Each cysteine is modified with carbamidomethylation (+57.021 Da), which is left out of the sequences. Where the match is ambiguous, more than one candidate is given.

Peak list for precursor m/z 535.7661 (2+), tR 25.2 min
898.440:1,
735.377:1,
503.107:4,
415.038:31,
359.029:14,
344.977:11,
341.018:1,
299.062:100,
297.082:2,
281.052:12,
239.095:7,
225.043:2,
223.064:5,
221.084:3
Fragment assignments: 735.377: y5 | 898.440: y6 +Y
Best candidate: ATYDK(lac)LCK
Conf.: very low
Also possible: ATYDKLCK(lac) [very low]
Too few site-determining ions to place the modification firmly.
Precursor neutral mass: 1069.518 Da

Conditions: In terms of species, the sample is from Homo sapiens. The digesting enzyme was trypsin. Precursors were fragmented using HCD; instrument: Q Exactive HF.